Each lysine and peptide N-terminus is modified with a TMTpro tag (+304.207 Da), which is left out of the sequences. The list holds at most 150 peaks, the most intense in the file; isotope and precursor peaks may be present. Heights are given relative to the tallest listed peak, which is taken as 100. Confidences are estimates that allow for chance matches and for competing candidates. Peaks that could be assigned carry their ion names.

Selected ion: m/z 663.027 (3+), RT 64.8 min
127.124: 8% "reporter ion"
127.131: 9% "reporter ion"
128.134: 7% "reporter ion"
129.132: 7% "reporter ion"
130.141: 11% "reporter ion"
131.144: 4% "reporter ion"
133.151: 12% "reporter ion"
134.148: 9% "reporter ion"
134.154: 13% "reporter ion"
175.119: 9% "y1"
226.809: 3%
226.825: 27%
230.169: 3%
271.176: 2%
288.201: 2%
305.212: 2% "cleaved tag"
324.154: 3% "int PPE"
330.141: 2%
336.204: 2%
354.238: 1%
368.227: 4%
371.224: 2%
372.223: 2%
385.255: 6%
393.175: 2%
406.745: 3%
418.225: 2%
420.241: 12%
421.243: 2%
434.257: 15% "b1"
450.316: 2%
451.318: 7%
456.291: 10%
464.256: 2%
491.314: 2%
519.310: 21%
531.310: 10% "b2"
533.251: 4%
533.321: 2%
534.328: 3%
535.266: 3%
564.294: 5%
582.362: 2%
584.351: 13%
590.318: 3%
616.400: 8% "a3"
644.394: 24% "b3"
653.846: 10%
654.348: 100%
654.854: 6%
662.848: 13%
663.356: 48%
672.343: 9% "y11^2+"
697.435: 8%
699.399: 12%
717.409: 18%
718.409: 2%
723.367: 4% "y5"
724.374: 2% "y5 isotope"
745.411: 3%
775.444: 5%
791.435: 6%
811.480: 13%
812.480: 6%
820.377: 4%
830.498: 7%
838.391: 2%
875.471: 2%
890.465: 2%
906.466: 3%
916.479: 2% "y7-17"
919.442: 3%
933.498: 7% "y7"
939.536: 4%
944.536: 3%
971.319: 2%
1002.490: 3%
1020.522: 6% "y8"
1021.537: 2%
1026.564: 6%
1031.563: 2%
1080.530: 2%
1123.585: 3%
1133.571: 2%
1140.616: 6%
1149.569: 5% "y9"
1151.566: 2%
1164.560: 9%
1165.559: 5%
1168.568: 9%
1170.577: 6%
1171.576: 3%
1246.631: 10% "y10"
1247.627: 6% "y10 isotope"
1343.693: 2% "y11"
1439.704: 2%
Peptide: EPLPPESPLWQHPR
Est. probability: 99%
Modifications: only the fixed ones; Cleavages seen: 9 of 13; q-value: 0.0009; Neutral mass: 1986.059 Da; Stretches of unproven order: P8-L9, W10-P13

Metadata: Proteolytic enzyme: trypsin. The spectra were recorded on Orbitrap Fusion Lumos.